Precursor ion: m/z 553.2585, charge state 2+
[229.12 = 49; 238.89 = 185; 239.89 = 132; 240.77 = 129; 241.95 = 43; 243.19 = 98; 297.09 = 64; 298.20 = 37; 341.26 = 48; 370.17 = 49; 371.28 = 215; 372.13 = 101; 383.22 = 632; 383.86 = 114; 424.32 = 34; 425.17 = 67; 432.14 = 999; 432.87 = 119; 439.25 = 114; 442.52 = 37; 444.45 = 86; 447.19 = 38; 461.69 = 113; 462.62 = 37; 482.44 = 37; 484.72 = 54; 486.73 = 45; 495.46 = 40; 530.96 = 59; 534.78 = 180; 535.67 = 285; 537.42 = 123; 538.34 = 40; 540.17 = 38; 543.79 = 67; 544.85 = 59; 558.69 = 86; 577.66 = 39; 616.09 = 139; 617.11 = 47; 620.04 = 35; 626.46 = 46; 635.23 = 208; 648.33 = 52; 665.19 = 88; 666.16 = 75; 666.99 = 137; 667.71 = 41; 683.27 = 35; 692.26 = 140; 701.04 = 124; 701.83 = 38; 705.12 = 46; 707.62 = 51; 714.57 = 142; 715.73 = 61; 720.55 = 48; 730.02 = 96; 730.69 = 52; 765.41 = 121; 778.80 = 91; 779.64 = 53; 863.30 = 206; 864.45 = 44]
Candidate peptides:
#1 LEPMPVPS(+79.97)R (0.99)
Calculated monoisotopic mass: 1104.5039 Da
Error: -1.3 ppm
Matched intensity: 39%
Backbone bonds with an ion: 4 of 8
Order taken from the database: L1-E2, P5-V6, P7-R9
Identified fragments: b2 243.19, y3-H3PO4 341.26, y7-H3PO4^2+ 383.22, y6^2+ 383.86, y7^2+ 432.14, y3 439.25, y5-H3PO4 537.42, y5 635.23, y7-H3PO4 765.41, y7 863.30, y7 isotope 864.45

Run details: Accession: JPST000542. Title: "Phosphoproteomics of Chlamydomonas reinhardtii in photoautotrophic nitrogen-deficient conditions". Sample conditions: organism: Chlamydomonas reinhardtii; material: cells; genotype: wild type; medium: photoautotrophic, nitrogen-deficient, air with 5% CO2. The digesting enzyme was trypsin. These spectra were measured on LTQ Orbitrap. Low-resolution MS/MS; allow 0.5 m/z on fragment masses.